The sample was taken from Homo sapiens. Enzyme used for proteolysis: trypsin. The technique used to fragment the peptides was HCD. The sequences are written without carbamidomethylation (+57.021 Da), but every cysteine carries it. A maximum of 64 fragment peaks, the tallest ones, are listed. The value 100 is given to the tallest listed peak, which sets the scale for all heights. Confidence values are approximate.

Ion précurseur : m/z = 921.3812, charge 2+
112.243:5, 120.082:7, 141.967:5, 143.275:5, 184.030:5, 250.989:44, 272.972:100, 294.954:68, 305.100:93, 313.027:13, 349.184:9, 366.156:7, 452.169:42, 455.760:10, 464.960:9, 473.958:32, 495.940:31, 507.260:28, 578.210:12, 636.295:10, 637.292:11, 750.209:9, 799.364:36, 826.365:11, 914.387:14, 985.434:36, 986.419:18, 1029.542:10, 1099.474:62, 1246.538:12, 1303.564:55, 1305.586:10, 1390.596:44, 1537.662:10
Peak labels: y3 +SSR = 349.184, y5 +AS = 507.260, y6 +E = 636.295, y7 +Y = 799.364, y8 +D = 914.387, y9 +A = 985.434, y10 +N = 1099.474, y11 +F = 1246.538, y12 +G = 1303.564, y13 +S = 1390.596, y14 +F = 1537.662, b2 +[Acetyl]-MM = 305.100, b3 +F = 452.169, b5-H2O = 578.210, F immonium = 120.082
Leading candidate: [Acetyl]-MMFSGFNADYEASSSR, probability 99%
Formula: C78H112N20O28S2; Monoisotopic mass: 1840.7396 Da; Error: +4.5 ppm; Cleavages seen: 11 of 15; Taxon: Homo sapiens; Measured neutral mass: 1840.748 Da; Order taken from the database: M1-M2, A12-S13, S14-R16